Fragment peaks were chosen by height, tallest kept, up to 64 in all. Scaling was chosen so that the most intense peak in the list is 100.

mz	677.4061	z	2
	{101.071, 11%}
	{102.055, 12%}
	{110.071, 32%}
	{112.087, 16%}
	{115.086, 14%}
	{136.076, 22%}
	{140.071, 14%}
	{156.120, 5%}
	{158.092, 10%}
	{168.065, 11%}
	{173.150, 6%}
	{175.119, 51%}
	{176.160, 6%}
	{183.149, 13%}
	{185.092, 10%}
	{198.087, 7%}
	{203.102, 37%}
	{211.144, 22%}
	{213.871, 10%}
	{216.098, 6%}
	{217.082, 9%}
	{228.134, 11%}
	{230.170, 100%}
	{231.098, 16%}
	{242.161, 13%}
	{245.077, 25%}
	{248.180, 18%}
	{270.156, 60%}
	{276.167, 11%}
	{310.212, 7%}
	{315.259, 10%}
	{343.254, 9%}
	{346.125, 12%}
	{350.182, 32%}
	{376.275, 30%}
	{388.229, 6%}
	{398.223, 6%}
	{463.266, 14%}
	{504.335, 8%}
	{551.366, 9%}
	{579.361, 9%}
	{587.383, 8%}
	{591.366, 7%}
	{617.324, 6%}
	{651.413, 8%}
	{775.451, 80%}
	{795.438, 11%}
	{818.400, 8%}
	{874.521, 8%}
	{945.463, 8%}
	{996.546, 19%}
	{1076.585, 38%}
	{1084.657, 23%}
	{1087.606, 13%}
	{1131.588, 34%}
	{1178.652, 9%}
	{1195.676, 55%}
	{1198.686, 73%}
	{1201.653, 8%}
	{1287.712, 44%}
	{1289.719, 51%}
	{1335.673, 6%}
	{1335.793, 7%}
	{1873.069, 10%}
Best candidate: (+42.01)-ARPLVPSSQK(+229.16) (99%)
PTMs: acetylation on the N-terminus and a TMT 6/10/11-plex tag on K10
Chemical formula: C57[13C]4H105N16[15N]O17
Theoretical neutral mass: 1352.7979 Da
Share of listed intensity explained: 34%
Cleavages seen: 6 of 9
Protein match: Ubiquitin-conjugating enzyme E2 R1 (CDC34, P49427)
Location: 2-11
Protein's organism: Homo sapiens
Measured neutral mass: 1352.798 Da
Residues whose order the peaks leave open: A1-R2, P3-L4, P6-S7
Fragment assignments:
imm Q 101.07
imm R-NH3 112.09
cleaved tag 230.17
a2 242.16
b2 270.16
internal PLV 310.21
b3-NH3 350.18
y1 376.28
y5++ 388.23
b4-NH3 463.27
y2 504.34
a5 551.37
b5 579.36
y3 591.37
y5 775.45
y6 874.52
y8 1084.66

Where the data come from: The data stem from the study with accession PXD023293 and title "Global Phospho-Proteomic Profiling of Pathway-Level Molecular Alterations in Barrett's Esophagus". The biological source of the sample is Homo sapiens. Experimental condition: material: esophageal biopsy; multiplexed: Barrett's esophagus, paired adjacent normal and non-Barrett's control biopsies. The peptides result from digestion with trypsin. Data were collected on Q Exactive HF-X. Fragments with a clear isotope pattern were recalculated as singly charged ions.